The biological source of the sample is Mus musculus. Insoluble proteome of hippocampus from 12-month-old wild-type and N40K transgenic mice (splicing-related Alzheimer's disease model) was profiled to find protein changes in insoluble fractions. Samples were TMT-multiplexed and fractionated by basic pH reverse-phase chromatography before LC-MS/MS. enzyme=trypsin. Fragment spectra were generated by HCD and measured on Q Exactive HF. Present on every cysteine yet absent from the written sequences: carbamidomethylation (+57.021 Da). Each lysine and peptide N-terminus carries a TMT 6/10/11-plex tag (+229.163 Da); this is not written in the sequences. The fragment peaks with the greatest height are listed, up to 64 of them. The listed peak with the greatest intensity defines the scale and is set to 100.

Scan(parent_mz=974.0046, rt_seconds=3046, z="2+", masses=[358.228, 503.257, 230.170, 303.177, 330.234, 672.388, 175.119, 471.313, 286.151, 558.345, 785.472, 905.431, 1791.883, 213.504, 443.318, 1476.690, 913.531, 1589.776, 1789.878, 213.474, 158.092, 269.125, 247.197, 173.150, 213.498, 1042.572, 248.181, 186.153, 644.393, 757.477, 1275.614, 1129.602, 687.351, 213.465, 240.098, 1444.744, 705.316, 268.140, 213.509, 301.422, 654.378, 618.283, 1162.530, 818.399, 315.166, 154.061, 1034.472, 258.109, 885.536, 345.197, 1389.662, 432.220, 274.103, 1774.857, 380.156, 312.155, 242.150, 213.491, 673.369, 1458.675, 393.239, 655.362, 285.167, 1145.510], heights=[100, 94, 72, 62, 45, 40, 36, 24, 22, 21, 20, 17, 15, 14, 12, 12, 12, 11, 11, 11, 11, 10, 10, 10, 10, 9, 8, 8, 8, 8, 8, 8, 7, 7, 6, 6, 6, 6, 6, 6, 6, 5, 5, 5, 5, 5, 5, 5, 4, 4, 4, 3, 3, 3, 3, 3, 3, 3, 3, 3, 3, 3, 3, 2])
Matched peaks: 175.119 is y(1), 303.177 is y(2), 432.220 is y(3), 503.257 is y(4), 618.283 is y(5), 705.316 is y(6), 818.399 is y(7), 905.431 is y(8), 1034.472 is y(9), 1162.530 is y(10), 1275.614 is y(11), 1389.662 is y(12), 1476.690 is y(13), 1589.776 is y(14), 358.228 is b(1), 471.313 is b(2), 558.345 is b(3), 672.388 is b(4), 785.472 is b(5), 913.531 is b(6), 1042.572 is b(7), 1129.602 is b(8), 1444.744 is b(11), 158.092 is y(1)-NH3, 285.167 is y(2)-H2O, 286.151 is y(2)-NH3, 1145.510 is y(10)-NH3, 1458.675 is y(13)-H2O, 654.378 is b(4)-H2O, 655.362 is b(4)-NH3, 330.234 is a(1), 443.318 is a(2), 644.393 is a(4), 757.477 is a(5), 885.536 is a(6), 242.150 is internal-LQ, 258.109 is internal-QQ(+0.98), 274.103 is internal-SDA, 315.166 is internal-ISN, 230.170 is cleaved tag
Proposed sequence: QISNLQQ(+0.98)SISDAEQR - 0.99
Molecular formula: C77[13C]4H136N23[15N]O31
Precursor mass error: +2.0 ppm
Matched intensity: 81%
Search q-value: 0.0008
Protein match: Keratin, type II cytoskeletal 1 (KRT1, P04264)
Protein's organism: Homo sapiens
Order not shown by the fragments: none